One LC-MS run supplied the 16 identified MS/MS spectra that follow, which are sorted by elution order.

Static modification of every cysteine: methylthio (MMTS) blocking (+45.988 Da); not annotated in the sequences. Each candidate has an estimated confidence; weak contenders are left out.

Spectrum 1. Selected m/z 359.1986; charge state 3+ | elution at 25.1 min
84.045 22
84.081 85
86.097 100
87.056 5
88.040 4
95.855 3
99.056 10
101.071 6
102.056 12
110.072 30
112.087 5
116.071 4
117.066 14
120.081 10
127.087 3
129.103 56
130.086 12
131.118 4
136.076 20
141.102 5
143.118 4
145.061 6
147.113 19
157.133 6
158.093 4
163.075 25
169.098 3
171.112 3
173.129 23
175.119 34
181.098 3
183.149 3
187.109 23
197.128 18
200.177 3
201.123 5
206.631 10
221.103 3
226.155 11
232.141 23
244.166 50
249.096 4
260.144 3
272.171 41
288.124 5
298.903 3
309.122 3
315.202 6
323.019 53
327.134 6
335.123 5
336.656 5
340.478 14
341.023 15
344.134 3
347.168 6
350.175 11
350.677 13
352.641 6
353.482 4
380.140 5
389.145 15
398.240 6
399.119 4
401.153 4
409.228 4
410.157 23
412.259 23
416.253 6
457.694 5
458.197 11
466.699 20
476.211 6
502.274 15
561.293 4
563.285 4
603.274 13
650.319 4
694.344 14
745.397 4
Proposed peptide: KVTSM(ox)TPAPK
P(correct): 90%
Other contenders: none
Modified residues: oxidation on M5; Calculated monoisotopic mass: 1074.5743 Da; Cleavages seen: 6 of 9
Marked peaks: 84.081 = Imm-K-NH3, 129.103 = y1-H2O, 244.166 = y2, 412.259 = y4, 147.113 = y1, 130.086 = y1-NH3, 226.155 = y2-H2O, 206.631 = y4++, 398.240 = b4-H2O, 315.202 = y3, 416.253 = b4, 563.285 = b5, 200.177 = a2

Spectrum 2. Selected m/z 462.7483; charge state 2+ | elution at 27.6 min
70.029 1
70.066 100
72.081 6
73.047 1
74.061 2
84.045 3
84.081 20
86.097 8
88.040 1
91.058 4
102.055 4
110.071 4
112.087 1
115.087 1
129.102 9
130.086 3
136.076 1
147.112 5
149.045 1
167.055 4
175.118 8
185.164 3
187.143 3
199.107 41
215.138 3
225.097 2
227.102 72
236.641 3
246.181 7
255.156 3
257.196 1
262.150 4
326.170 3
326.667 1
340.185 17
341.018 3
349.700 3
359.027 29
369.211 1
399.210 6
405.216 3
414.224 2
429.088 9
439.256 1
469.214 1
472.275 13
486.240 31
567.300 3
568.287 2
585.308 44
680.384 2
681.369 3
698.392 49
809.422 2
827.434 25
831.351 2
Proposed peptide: LIDPSHSR
P(correct): 90%
Other contenders: none
Modified residues: none; Calculated monoisotopic mass: 923.4825 Da; Cleavages seen: 4 of 7
Marked peaks: 70.066 = Imm-P, 486.240 = y4, 175.118 = y1, 86.097 = Imm-L/I, 399.210 = y3, 110.071 = Imm-H, 262.150 = y2, 326.170 = internal IDP, 88.040 = Imm-D, 112.087 = Imm-R-NH3, 469.214 = y4-NH3, 439.256 = b4

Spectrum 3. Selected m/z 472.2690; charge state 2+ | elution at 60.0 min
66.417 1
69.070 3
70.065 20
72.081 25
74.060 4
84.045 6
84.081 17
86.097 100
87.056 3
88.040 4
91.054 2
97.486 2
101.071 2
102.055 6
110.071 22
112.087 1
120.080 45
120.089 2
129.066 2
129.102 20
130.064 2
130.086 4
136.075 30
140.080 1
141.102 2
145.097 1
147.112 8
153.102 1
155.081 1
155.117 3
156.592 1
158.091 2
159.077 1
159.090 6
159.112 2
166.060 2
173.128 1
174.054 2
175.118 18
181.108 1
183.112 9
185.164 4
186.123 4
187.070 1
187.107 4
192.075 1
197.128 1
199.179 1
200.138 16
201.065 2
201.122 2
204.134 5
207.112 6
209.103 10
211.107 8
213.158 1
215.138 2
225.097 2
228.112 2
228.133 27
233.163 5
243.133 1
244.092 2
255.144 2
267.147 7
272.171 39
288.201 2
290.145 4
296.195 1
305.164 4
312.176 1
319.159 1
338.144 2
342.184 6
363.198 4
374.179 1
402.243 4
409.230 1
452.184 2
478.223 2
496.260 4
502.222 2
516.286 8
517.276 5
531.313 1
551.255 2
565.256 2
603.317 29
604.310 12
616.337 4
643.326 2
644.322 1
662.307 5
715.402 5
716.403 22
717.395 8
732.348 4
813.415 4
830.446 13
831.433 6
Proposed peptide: INISNNIR
P(correct): 99%
Other contenders: none
Modified residues: none; Calculated monoisotopic mass: 942.5247 Da; Cleavages seen: 7 of 7
Marked peaks: 86.097 = Imm-L/I, 603.317 = y5, 228.133 = b2, 716.403 = y6, 175.118 = y1, 200.138 = a2, 830.446 = y7, 211.107 = b2-NH3, 516.286 = y4, 813.415 = y7-NH3, 402.243 = y3, 87.056 = Imm-N, 158.091 = y1-NH3, 288.201 = y2, 112.087 = Imm-R-NH3

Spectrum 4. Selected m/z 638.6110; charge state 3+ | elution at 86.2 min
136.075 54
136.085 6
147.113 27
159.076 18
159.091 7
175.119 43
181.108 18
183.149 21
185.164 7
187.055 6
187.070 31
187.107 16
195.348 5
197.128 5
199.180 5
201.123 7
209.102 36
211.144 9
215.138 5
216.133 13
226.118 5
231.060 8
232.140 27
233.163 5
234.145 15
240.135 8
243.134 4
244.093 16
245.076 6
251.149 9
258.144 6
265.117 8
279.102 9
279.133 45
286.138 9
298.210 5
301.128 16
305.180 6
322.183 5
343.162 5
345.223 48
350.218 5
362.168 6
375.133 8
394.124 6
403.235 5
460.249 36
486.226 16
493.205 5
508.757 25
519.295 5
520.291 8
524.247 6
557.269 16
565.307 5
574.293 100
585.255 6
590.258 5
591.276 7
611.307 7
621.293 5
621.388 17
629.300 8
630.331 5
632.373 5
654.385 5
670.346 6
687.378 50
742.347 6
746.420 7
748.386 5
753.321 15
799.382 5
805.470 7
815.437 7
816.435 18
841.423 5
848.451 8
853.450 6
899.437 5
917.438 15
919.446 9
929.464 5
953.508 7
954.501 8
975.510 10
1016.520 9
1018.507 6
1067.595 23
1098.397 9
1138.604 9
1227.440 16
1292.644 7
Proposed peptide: SKNEMYDDDELNDLGR
P(correct): 99%
Other contenders: none
Modified residues: none; Calculated monoisotopic mass: 1912.8109 Da; Cleavages seen: 10 of 15
Marked peaks: 574.293 = y5, 136.075 = Imm-Y, 687.378 = y6, 345.223 = y3, 279.133 = y5-NH3++, 175.119 = y1, 460.249 = y4, 232.140 = y2, 557.269 = y5-NH3, 244.093 = internal NE, 1227.440 = b10, 753.321 = b6, 216.133 = b2, 286.138 = internal DLG, 1098.397 = b9, 375.133 = internal NEM, 231.060 = internal DD, 245.076 = internal DE, 394.124 = internal YDD, 670.346 = y6-NH3, 215.138 = internal EL-CO, 799.382 = y7-NH3, 343.162 = internal LND, 590.258 = b5, 243.134 = internal EL

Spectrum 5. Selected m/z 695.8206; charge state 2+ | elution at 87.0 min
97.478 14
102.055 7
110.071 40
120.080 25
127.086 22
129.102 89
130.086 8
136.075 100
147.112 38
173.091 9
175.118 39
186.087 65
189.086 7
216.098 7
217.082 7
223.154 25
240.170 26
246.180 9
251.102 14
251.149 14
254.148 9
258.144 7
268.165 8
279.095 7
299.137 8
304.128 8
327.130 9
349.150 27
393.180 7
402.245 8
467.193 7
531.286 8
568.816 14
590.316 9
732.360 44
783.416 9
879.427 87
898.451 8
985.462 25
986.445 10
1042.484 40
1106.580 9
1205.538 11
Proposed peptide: ANYYFSNENLR
P(correct): 99%
Other contenders: none
Modified residues: none; Calculated monoisotopic mass: 1389.6313 Da; Cleavages seen: 7 of 10
Marked peaks: 136.075 = Imm-Y, 879.427 = y7, 186.087 = b2, 732.360 = y6, 1042.484 = y8, 175.118 = y1, 349.150 = b3, 120.080 = Imm-F, 327.130 = internal YY, 402.245 = y3, 299.137 = internal YY-CO, 531.286 = y4, 102.055 = Imm-E

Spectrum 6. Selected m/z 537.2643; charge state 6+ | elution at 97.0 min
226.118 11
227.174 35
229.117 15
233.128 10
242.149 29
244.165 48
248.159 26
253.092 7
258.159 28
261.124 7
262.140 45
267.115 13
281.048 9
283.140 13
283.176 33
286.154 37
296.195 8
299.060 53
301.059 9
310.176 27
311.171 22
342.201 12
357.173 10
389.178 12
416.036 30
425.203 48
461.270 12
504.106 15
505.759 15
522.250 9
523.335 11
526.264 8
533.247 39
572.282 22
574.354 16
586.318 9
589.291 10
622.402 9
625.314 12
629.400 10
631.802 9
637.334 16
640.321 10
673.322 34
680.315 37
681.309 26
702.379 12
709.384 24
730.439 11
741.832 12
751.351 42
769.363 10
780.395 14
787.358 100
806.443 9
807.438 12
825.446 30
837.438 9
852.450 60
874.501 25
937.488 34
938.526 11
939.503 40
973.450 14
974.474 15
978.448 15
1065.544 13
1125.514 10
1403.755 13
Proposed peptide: IQGNLHFAPGKPYQNAYGHFHDTSLYDK
P(correct): 90%
Other contenders: none
Modified residues: none; Calculated monoisotopic mass: 3217.5370 Da; Cleavages seen: 8 of 27
Marked peaks: 425.203 = y3, 262.140 = y2, 242.149 = b2, 978.448 = y8, 741.832 = y12++, 625.314 = y5, 1125.514 = y9, 631.802 = y10++

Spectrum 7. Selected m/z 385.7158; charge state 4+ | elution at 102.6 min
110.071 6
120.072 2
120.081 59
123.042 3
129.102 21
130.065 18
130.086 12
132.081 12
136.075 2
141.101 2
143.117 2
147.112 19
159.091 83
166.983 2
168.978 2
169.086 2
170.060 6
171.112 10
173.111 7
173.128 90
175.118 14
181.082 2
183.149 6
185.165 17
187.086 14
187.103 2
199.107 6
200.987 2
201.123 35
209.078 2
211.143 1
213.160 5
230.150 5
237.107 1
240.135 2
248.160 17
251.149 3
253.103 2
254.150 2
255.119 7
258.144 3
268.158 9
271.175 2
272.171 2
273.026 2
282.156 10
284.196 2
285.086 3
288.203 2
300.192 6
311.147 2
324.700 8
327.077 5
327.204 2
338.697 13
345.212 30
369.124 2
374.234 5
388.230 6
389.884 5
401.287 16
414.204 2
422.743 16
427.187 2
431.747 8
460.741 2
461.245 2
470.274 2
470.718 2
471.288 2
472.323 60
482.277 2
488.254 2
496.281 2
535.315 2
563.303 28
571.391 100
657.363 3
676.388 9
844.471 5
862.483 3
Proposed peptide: ATRPHLVSFWPTK
P(correct): 99%
Other contenders: none
Modified residues: none; Calculated monoisotopic mass: 1538.8358 Da; Cleavages seen: 7 of 12
Marked peaks: 159.091 = Imm-W, 120.081 = Imm-F, 345.212 = y3, 563.303 = b5, 129.102 = y1-H2O, 147.112 = y1, 248.160 = y2, 422.743 = b8-H2O++, 338.697 = b6++, 130.086 = y1-NH3, 282.156 = b5++, 676.388 = b6, 431.747 = b8++, 173.111 = y3++, 110.071 = Imm-H, 388.230 = b7++, 844.471 = b8-H2O, 230.150 = y2-H2O, 862.483 = b8, 327.204 = y3-H2O, 496.281 = b9-H2O++
Further peaks fit a co-eluting peptide: SLVAILR, charge 2, m/z 386.26; its peaks: 175.118 = y1, 201.123 = b2, 288.203 = y2, 300.192 = b3, 401.287 = y3, 472.323 = y4, 571.391 = y5

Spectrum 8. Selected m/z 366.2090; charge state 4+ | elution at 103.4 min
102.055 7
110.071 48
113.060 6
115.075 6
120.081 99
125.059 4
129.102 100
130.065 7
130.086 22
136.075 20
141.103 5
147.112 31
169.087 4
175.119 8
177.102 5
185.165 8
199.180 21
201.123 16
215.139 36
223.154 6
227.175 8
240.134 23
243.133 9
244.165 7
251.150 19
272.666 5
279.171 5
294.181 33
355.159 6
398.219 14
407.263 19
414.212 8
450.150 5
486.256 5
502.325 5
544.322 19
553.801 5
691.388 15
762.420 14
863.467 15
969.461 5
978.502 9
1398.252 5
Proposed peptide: ILEKDTAFHLFK
P(correct): 99%
Other contenders: none
Modified residues: none; Calculated monoisotopic mass: 1460.8028 Da; Cleavages seen: 10 of 11
Marked peaks: 129.102 = y1-H2O, 120.081 = Imm-F, 110.071 = Imm-H, 215.139 = internal LE-CO, 294.181 = y2, 147.112 = y1, 130.086 = y1-NH3, 199.180 = a2, 251.150 = internal HL, 407.263 = y3, 544.322 = y4, 863.467 = y7, 691.388 = y5, 398.219 = internal FHL, 762.420 = y6, 243.133 = internal LE, 978.502 = y8, 227.175 = b2, 102.055 = Imm-E, 223.154 = internal HL-CO, 553.801 = y9++, 486.256 = internal LEKD, 272.666 = y4++

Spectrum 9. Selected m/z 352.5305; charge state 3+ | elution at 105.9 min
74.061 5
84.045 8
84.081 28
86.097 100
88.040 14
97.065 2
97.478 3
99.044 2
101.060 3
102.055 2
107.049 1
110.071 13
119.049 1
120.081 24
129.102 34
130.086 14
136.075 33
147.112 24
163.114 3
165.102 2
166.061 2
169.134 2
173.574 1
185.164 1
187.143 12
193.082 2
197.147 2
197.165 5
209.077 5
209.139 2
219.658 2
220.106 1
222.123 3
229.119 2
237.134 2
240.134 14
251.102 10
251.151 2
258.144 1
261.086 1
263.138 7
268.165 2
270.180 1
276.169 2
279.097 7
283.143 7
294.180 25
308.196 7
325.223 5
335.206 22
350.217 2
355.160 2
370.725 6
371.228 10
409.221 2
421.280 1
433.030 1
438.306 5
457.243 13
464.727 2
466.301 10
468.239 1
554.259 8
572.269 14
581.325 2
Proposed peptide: EKLLDYFK
P(correct): 99%
Other contenders: none
Modified residues: none; Calculated monoisotopic mass: 1054.5699 Da; Cleavages seen: 6 of 7
Marked peaks: 86.097 = Imm-L/I, 129.102 = y1-H2O, 136.075 = Imm-Y, 84.081 = Imm-K-NH3, 294.180 = y2, 120.081 = Imm-F, 147.112 = y1, 88.040 = Imm-D, 240.134 = b2-H2O, 572.269 = y4, 130.086 = y1-NH3, 457.243 = y3, 466.301 = b4-H2O, 371.228 = b3, 251.102 = internal DY-CO, 84.045 = Imm-E-H2O, 554.259 = y4-H2O, 279.097 = internal DY, 74.061 = y1++, 102.055 = a1, 581.325 = b5-H2O, 276.169 = y2-H2O, 229.119 = internal LD, 258.144 = b2

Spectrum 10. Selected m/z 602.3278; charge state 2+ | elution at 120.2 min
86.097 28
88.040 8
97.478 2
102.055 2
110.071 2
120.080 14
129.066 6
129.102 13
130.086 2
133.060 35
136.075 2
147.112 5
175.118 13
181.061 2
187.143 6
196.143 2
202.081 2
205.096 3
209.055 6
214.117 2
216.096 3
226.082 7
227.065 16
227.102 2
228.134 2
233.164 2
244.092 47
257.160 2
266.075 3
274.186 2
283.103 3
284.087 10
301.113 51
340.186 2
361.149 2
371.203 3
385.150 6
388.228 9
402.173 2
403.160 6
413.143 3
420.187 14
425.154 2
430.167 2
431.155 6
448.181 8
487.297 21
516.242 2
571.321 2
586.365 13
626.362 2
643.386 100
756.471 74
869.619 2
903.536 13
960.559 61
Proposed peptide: DQGFLGVVNVR
P(correct): 99%
Other contenders: none
Modified residues: none; Calculated monoisotopic mass: 1202.6408 Da; Cleavages seen: 9 of 10
Marked peaks: 643.386 = y6, 756.471 = y7, 960.559 = y9, 301.113 = b3, 244.092 = b2, 86.097 = Imm-L/I, 487.297 = y4, 227.065 = b2-NH3, 120.080 = Imm-F, 420.187 = a4, 903.536 = y8, 586.365 = y5, 175.118 = y1, 284.087 = b3-NH3, 388.228 = y3, 88.040 = a1, 448.181 = b4, 226.082 = b2-H2O, 431.155 = b4-NH3, 371.203 = y3-NH3, 205.096 = internal GF, 283.103 = b3-H2O, 216.096 = a2, 626.362 = y6-NH3, 214.117 = internal VN, 274.186 = y2, 430.167 = b4-H2O, 257.160 = y2-NH3

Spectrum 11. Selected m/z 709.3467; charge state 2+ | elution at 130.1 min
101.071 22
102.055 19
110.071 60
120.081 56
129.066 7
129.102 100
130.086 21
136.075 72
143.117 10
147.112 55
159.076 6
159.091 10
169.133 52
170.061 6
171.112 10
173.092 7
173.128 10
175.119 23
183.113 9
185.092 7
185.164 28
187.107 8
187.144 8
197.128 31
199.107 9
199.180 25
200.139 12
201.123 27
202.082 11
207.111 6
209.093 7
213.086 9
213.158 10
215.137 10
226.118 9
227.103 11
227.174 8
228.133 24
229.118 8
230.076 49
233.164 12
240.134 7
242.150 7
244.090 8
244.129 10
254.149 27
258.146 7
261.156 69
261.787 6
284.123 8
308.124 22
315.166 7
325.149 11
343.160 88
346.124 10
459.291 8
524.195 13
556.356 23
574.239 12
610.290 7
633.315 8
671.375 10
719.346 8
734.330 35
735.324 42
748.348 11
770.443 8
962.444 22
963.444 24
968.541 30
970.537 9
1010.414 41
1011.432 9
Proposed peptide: NDLILDPINCNK
P(correct): 99%
Other contenders: none
Modified residues: only the fixed ones; Calculated monoisotopic mass: 1416.6741 Da; Cleavages seen: 7 of 11
Marked peaks: 129.102 = y1-H2O, 343.160 = b3, 261.156 = y2, 147.112 = y1, 230.076 = b2, 734.330 = y6, 963.444 = y8 M+1, 962.444 = y8, 130.086 = y1-NH3, 524.195 = y4, 202.082 = a2, 325.149 = b3-H2O, 244.129 = y2-NH3, 315.166 = a3

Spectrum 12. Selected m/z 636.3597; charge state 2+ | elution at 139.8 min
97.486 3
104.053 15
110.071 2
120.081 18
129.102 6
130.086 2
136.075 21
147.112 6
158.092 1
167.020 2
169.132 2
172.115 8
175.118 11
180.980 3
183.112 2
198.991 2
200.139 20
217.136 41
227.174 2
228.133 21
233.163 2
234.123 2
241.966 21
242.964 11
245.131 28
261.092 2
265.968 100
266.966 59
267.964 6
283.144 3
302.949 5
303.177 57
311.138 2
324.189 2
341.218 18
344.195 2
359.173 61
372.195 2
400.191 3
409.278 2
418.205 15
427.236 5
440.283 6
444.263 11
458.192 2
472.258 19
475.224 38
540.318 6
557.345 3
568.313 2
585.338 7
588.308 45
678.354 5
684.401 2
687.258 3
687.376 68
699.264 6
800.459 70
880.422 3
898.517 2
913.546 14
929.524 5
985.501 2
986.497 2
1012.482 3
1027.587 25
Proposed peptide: NFPILSNKNPK
P(correct): 90%
Other contenders: none
Modified residues: none; Calculated monoisotopic mass: 1270.7034 Da; Cleavages seen: 4 of 10
Marked peaks: 800.459 = y7, 687.376 = y6, 359.173 = b3, 472.258 = b4, 120.081 = Imm-F, 913.546 = y8, 444.263 = a4, 585.338 = b5, 129.102 = y1-H2O, 147.112 = y1, 557.345 = a5, 344.195 = y6++, 234.123 = a2, 568.313 = b5-NH3, 130.086 = y1-NH3

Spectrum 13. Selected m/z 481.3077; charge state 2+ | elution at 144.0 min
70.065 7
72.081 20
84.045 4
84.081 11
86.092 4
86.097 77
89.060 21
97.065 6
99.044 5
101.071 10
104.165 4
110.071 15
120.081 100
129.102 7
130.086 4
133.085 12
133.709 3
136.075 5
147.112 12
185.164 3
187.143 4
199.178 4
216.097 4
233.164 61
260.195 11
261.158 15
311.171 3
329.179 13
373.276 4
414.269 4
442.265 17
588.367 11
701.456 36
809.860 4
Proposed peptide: FLLSQLIK
P(correct): 98%
Other contenders: none
Modified residues: none; Calculated monoisotopic mass: 960.6008 Da; Cleavages seen: 5 of 7
Marked peaks: 120.081 = Imm-F, 86.097 = Imm-L/I, 233.164 = a2, 701.456 = y6, 442.265 = internal LLSQ, 261.158 = b2, 329.179 = internal LSQ, 147.112 = y1, 588.367 = y5, 84.081 = Imm-K-NH3, 260.195 = y2, 101.071 = Imm-Q, 129.102 = y1-H2O, 216.097 = internal SQ, 130.086 = y1-NH3, 373.276 = y3, 84.045 = Imm-Q-NH3, 311.171 = internal LSQ-H2O

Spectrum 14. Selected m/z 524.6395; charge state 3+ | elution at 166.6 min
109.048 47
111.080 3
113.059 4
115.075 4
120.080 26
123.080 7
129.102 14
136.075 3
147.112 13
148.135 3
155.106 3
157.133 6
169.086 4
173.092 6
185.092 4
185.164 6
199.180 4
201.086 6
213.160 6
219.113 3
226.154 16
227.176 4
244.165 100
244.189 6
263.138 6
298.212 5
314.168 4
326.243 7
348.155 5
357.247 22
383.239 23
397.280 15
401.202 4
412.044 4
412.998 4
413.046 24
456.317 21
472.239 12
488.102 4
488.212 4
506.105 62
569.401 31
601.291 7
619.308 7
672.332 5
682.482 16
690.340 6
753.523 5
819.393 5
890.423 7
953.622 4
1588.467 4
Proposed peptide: TGIEAFAEALLVIPK
P(correct): 99%
Other contenders: none
Modified residues: none; Calculated monoisotopic mass: 1570.8970 Da; Cleavages seen: 11 of 14
Marked peaks: 244.165 = y2, 569.401 = y5, 120.080 = Imm-F, 357.247 = y3, 456.317 = y4, 682.482 = y6, 226.154 = y2-H2O, 397.280 = internal ALLV, 129.102 = y1-H2O, 147.112 = y1, 472.239 = b5, 619.308 = b6, 326.243 = internal LLV, 890.423 = b9, 601.291 = b6-H2O, 213.160 = internal LV, 185.164 = internal LV-CO, 690.340 = b7, 173.092 = internal EA-CO, 201.086 = internal EA, 348.155 = internal EAF, 753.523 = y7, 819.393 = b8, 672.332 = b7-H2O, 298.212 = internal ALL, 401.202 = b4, 314.168 = internal IEA, 199.180 = internal LL-CO, 227.176 = internal LL, 219.113 = internal AF

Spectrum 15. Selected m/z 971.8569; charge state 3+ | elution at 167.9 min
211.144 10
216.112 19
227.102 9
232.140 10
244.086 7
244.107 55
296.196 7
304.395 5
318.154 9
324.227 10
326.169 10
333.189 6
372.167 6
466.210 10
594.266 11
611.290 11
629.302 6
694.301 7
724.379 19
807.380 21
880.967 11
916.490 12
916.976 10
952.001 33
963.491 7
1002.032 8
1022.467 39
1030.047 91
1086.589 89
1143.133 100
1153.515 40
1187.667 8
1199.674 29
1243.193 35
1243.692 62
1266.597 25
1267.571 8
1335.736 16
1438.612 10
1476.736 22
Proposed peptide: GWGQSIIIGVAAAGEEISTRPFQLVTGR
P(correct): 90%
Other contenders: none
Modified residues: none; Calculated monoisotopic mass: 2912.5508 Da; Cleavages seen: 11 of 27
Marked peaks: 1143.133 = y22++, 1030.047 = y20++, 1086.589 = y21++, 1243.692 = y11-H2O, 244.107 = b2, 1243.193 = y24++, 952.001 = y18++, 1199.674 = y23++, 724.379 = b7-H2O, 216.112 = a2, 1335.736 = y26++, 916.490 = y17++, 611.290 = b6-H2O, 880.967 = y16++, 232.140 = y2, 629.302 = b6, 372.167 = internal WGQ, 333.189 = y3

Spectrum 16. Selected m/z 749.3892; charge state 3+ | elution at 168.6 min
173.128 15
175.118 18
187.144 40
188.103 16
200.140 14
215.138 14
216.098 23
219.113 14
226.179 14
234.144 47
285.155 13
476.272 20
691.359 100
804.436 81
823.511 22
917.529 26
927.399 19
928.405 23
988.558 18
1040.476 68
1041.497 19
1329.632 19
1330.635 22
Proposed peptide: NTIDTHMNIFAALLSQLESK
P(correct): 90%
Other contenders: none
Modified residues: none; Calculated monoisotopic mass: 2245.1413 Da; Cleavages seen: 9 of 19
Marked peaks: 691.359 = y6, 804.436 = y7, 1040.476 = b9, 234.144 = y2, 187.144 = internal TI-CO, 917.529 = y8, 216.098 = b2, 1330.635 = b12 M+1, 476.272 = y4, 1329.632 = b12, 927.399 = b8, 988.558 = y9, 188.103 = a2, 215.138 = internal TI, 219.113 = internal FA

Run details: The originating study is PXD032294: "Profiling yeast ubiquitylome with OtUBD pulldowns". Sample: Saccharomyces cerevisiae. The sample: material: whole cell lysate, affinity pulldown eluate; medium: YPD; time: mid-exponential phase. Digestion enzyme: trypsin. Mass spectrometer used: Q Exactive.